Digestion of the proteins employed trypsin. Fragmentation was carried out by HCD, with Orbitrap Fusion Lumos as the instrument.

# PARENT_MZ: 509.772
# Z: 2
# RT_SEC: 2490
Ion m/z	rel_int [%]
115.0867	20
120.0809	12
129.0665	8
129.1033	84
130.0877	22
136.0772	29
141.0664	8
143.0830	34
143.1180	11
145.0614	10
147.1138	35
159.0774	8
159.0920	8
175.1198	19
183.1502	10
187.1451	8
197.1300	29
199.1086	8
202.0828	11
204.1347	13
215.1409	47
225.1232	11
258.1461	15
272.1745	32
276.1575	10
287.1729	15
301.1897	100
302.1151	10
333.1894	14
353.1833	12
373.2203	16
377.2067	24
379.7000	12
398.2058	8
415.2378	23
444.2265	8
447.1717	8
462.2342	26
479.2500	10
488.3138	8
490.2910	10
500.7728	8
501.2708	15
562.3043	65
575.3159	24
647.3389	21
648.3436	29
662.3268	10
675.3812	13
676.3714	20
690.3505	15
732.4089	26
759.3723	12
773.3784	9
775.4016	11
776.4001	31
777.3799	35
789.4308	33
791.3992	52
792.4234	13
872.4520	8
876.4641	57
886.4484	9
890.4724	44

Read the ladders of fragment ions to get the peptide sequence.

The precursor is at m/z 509.772, its charge is 2+, and its neutral mass is 1017.529 Da.

y series read C-terminus first; origin at water plus a proton (19.018):
y1 147.1138: +128.0960 = K
y2 204.1347: +57.0209 = G
y3 301.1897: +97.0550 = P
y4 415.2378: +114.0481 = N
y5 562.3043: +147.0665 = F
y6 675.3812: +113.0769 = L/I
y7 732.4089: +57.0277 = G
y8 789.4308: +57.0219 = G
y9 876.4641: +87.0333 = S
Between the last y ion and the whole peptide (MH+): 142.07 = a gap consistent with A + A

What the steps support is (142.07 Da)SGGLFNPGK; they leave the rest open. L = Leu or Ile.

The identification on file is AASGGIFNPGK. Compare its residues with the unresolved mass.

AA weighs 142.074, for the gap of 142.07.
Peptide mass: 1017.524 Da (calculated).

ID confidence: confident
Peak assignments: y3 (301.1897) | y1-H2O (129.1033) | y5 (562.3043) | y9 (876.4641) | y1 (147.1138) | b2 (143.0830) | y8 (789.4308) | y7 (732.4089) | y4 (415.2378) | y1-NH3 (130.0877) | a2 (115.0867) | y2 (204.1347) | y6 (675.3812) | Imm-F (120.0809) | internal SGG (202.0828) | y4-NH3 (398.2058) | prec-H2O^2 (500.7728)